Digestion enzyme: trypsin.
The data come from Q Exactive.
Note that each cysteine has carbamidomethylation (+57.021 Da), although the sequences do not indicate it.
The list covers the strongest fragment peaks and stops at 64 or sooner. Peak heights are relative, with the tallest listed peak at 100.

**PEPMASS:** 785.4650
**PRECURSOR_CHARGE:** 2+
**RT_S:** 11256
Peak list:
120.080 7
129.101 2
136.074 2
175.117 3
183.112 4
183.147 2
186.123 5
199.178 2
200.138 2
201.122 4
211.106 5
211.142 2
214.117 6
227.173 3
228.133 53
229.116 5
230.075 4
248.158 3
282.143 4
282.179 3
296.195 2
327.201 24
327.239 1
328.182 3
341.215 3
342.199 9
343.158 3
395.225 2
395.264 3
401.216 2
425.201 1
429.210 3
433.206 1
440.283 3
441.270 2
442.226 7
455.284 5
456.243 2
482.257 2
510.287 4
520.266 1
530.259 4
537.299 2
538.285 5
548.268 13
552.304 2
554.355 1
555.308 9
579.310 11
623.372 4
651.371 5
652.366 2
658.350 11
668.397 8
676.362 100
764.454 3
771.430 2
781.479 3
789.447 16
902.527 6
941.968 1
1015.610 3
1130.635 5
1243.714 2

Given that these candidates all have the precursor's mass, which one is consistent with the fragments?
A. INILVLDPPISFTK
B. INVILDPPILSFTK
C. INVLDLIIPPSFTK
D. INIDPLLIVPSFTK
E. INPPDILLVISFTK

C. Per candidate, the matched b and y ions number 7 for A, 10 for B, 16 for C, 7 for D and 5 for E.

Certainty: 0.99
Ion assignments: imm. F = 120.080, y1-H2O = 129.101, internal-IP-CO = 183.147, internal-NV-CO = 186.123, internal-LI-CO = 199.178, a2 = 200.138, internal-LD-CO = 201.122, b2-NH3 = 211.106, internal-IP = 211.142, internal-NV = 214.117, internal-LI = 227.173, b2 = 228.133, internal-LD = 229.116, y2 = 248.158, internal-PPS = 282.143, b3 = 327.201, internal-VLD = 328.182, internal-LDL = 342.199, y3 = 395.225, internal-PPSF = 429.210, internal-PSFT = 433.206, b4 = 440.283, internal-VLDL = 441.270, internal-NVLD = 442.226, internal-LDLI = 455.284, y4 = 482.257, internal-PPSFT = 530.259, b5-H2O = 537.299, b5-NH3 = 538.285, b5 = 555.308, y5 = 579.310, b6-NH3 = 651.371, y6-H2O = 658.350, b6 = 668.397, y6 = 676.362, b7-NH3 = 764.454, y7-H2O = 771.430, b7 = 781.479, y7 = 789.447, y8 = 902.527, y9 = 1015.610, y10 = 1130.635, y11 = 1243.714